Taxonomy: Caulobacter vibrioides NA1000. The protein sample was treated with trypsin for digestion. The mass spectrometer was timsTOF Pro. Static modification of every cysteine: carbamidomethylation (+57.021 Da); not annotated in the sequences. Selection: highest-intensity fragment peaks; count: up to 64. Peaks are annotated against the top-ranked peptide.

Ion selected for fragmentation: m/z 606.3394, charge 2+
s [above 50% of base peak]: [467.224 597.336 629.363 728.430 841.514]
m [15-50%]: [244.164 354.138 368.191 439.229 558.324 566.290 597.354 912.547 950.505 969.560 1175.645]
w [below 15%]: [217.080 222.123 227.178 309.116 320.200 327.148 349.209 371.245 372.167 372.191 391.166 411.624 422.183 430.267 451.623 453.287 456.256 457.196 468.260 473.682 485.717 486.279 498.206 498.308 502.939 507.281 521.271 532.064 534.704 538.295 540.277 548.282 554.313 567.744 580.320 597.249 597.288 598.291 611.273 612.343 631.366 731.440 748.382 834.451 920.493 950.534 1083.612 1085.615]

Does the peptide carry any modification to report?
No, there is none to report.

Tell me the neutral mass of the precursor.
It comes to 1210.664 Da, via (m/z − 1.00728) × 2.

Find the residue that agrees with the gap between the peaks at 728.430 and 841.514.
gap=113.084; residue=leucine or isoleucine (L/I); residue mass=113.084

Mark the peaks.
[(244.164, "y2+"), (430.267, "y4+"), (558.324, "y5+"), (629.363, "y6+"), (728.430, "y7+"), (841.514, "y8+"), (912.547, "y9+"), (969.560, "y10+"), (1083.612, "y11+"), (612.343, "y6-NH3+"), (354.138, "b4-NH3+"), (467.224, "b5-NH3+"), (566.290, "b6-NH3+"), (950.505, "b10-H2O+"), (597.336, "p-H2O++")]

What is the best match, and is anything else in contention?
- QNGAIVAQSVPK (confidence 0.99)

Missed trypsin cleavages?
No.

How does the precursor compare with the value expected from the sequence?
Since the calculated m/z is 606.3408, the error works out to -2.3 ppm.